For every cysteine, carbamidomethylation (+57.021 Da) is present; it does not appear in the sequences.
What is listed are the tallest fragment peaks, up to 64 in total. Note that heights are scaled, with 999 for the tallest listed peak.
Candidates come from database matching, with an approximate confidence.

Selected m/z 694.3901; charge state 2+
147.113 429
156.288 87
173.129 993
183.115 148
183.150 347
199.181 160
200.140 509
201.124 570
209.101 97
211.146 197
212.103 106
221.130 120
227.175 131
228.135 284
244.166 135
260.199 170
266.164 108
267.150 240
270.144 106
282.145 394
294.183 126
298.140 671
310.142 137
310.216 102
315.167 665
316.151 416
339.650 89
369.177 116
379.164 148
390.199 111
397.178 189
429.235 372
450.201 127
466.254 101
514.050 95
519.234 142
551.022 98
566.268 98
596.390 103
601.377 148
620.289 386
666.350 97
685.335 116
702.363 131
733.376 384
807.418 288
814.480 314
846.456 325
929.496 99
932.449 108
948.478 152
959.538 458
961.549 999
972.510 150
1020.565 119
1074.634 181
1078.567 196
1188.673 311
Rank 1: DSIILLLTENEK (99%)
Mods: none
Molecular formula: C61H106N14O22
Theoretical neutral mass: 1386.7606 Da
Mass error: +3.6 ppm
Backbone bonds with an ion: 7 of 11
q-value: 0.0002
Order not shown by the fragments: D1-I3, T8-E9, N10-E11
Annotation: 147.113 [y1], 390.199 [y3], 620.289 [y5], 733.376 [y6], 846.456 [y7], 959.538 [y8], 316.151 [b3], 429.235 [b4], 298.140 [b3-H2O]

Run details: Sample details: organism: Plasmodium falciparum; strain: NF54; extract: streptavidin pull-down of biotinylated proteins; method: nanoLC-MS/MS Orbitrap Exploris 480 DDA positive mode. The digestion used trypsin. The data were collected using HCD fragmentation.